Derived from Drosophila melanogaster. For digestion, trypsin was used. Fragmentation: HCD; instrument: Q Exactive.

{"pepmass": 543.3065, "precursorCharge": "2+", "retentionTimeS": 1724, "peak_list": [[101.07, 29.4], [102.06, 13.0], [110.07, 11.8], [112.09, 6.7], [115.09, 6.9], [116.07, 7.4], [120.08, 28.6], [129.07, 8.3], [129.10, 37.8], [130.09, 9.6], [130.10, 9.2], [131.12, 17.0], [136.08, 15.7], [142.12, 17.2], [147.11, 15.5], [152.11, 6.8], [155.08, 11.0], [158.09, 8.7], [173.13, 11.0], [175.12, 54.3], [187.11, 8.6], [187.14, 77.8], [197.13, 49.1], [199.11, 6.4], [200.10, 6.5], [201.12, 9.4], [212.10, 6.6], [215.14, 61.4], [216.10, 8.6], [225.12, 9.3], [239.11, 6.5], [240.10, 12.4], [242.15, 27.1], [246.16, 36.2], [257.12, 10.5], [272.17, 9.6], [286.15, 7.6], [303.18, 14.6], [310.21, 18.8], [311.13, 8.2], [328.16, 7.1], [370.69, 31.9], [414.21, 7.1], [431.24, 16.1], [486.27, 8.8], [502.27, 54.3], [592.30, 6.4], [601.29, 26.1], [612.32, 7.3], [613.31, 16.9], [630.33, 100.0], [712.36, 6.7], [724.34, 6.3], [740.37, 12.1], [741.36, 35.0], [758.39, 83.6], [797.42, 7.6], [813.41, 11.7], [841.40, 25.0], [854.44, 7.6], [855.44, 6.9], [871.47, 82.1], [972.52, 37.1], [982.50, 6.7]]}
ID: ITLQQAQQR (firm, 99%)
Molecular formula: C45H80N16O15; Monoisotopic mass: 1084.5989 Da; Precursor error: -0.4 ppm; Intensity explained: 62%; Cleavages seen: 8 of 8; Source protein: GH06923p (Reps, Q8MQS4); Observed mass: 1084.598 Da; Order taken from the database: none
What each peak is: 175.12 -> y1, 303.18 -> y2, 431.24 -> y3, 502.27 -> y4, 630.33 -> y5, 758.39 -> y6, 871.47 -> y7, 972.52 -> y8, 215.14 -> b2, 158.09 -> y1-NH3, 286.15 -> y2-NH3, 414.21 -> y3-NH3, 613.31 -> y5-NH3, 741.36 -> y6-NH3, 854.44 -> y7-NH3, 197.13 -> b2-H2O, 310.21 -> b3-H2O, 187.14 -> a2, 200.10 -> int QA, 242.15 -> int LQ, 257.12 -> int QQ, 328.16 -> int QQA, 101.07 -> Imm-Q, 112.09 -> Imm-R-NH3